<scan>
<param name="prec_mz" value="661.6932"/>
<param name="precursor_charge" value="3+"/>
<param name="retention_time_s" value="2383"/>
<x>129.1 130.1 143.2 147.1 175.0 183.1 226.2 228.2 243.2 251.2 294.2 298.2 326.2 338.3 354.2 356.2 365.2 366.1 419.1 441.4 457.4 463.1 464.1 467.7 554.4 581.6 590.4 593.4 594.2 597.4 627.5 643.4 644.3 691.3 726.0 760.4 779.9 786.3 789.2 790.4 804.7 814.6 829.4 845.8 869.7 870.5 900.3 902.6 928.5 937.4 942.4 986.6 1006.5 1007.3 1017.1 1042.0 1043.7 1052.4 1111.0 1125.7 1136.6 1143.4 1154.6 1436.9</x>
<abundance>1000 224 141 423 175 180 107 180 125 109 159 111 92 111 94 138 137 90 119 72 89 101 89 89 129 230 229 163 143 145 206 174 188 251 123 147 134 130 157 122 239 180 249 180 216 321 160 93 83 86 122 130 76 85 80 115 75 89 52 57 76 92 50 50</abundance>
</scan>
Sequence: KVQGGGALEDSHLVAGVAFK
ID confidence: confident
Modified residues: none; Elemental formula: C88H143N25O27; Monoisotopic mass: 1982.0585 Da; Precursor error: -0.4 ppm; Bonds covered: 9 of 19; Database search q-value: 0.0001; Order taken from the database: G4-H12, V14-G16
Ions assigned:
147.1 y_1
294.2 y_2
365.2 y_3
183.1 y_3^2
691.3 y_7
814.6 y_17^2
928.5 y_19^2
228.2 b_2
356.2 b_3
590.4 b_12^2
760.4 b_16^2
845.8 b_18^2
129.1 y_1-H2O
1125.7 y_11-H2O

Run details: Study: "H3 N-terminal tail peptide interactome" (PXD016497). The sample was obtained from Xenopus laevis. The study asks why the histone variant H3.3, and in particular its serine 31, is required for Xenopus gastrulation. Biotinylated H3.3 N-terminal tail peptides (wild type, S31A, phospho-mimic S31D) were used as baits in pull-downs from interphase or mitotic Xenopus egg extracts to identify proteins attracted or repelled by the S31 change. Experimental condition: material: egg extract; extract: biotinylated H3.3 N-terminal tail peptide pull-down, streptavidin beads. Proteins were digested with trypsin. Acquisition details: instrument Orbitrap Fusion, fragmentation HCD. MS2 resolution: low (0.5 m/z tolerance).